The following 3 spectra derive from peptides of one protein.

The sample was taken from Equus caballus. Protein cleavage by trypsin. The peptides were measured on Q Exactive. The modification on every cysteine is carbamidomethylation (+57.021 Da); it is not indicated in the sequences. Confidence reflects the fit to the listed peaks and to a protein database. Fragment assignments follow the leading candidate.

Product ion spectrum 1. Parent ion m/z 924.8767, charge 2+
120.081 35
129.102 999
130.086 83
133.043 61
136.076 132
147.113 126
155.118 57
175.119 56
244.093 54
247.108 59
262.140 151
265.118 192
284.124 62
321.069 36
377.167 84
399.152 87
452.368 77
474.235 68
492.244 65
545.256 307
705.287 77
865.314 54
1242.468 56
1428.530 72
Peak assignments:
F immonium: 120.081
y(1)-H2O: 129.102
y(1)-NH3: 130.086
C(cam) immonium: 133.043
Y immonium: 136.076
y(1): 147.113
y(2): 262.140
a(2): 265.118
internal-PAD: 284.124
internal-CC: 321.069
y(3): 377.167
internal-PADD: 399.152
b(4)-H2O: 474.235
b(4): 492.244
y(5): 545.256
y(6): 705.287
y(7): 865.314
y(10): 1242.468
y(12): 1428.530
Possible peptides:
#1 EYKADFTECCPADDK, 0.99

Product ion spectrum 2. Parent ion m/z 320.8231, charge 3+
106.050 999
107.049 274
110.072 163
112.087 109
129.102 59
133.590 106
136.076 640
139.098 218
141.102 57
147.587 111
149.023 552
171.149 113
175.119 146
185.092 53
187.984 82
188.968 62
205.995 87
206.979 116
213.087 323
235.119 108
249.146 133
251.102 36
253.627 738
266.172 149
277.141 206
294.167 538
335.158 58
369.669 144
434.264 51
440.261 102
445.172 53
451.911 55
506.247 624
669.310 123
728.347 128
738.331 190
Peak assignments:
y(1): 106.050
H immonium: 110.072
R-NH3 immonium: 112.087
Y immonium: 136.076
b(2)^2: 147.587
internal-PD-CO: 185.092
internal-PD: 213.087
internal-HP: 235.119
internal-YS: 251.102
b(4)^2: 253.627
a(2): 266.172
b(2)-NH3: 277.141
b(2): 294.167
b(5)^2: 335.158
b(6)-H2O^2: 369.669
b(4): 506.247
b(5): 669.310
b(6)-H2O: 738.331
Possible peptides:
#1 RHPDYSVS, 0.95

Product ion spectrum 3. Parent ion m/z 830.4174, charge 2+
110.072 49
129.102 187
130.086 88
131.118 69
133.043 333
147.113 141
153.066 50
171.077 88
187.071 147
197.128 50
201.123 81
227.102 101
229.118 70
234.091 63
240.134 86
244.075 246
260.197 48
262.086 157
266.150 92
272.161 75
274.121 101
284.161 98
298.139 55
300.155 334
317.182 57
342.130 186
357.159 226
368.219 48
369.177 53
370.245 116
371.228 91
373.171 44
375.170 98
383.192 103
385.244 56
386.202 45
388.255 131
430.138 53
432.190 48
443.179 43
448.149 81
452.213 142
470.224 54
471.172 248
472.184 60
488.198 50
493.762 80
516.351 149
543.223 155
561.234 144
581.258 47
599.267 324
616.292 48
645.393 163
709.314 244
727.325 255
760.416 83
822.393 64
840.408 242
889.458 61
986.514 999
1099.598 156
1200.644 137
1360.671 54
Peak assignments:
y(1)-H2O: 129.102
y(1)-NH3: 130.086
C(cam) immonium: 133.043
y(1): 147.113
b(2): 187.071
y(2): 260.197
a(3): 272.161
b(3): 300.155
internal-PED: 342.130
internal-ICT-H2O: 357.159
y(3)-H2O: 370.245
y(3)-NH3: 371.228
internal-DEK: 373.171
internal-ICT: 375.170
internal-EKQ: 386.202
y(3): 388.255
internal-PEDE: 471.172
y(8)^2: 493.762
y(4): 516.351
b(5)-H2O: 543.223
b(5): 561.234
internal-PEDEK: 599.267
y(5): 645.393
internal-PEDEKQ: 727.325
y(6): 760.416
y(7): 889.458
y(8): 986.514
y(9): 1099.598
y(10): 1200.644
y(11): 1360.671
Possible peptides:
#1 ADICTLPEDEKQIK, 0.99

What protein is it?
Albumin (ALB, P35747).

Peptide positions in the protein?
EYKADFTECCPADDK (183-197), RHPDYSVS (360-367), ADICTLPEDEKQIK (534-547).

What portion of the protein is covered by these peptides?
37 of 607 residues (6%).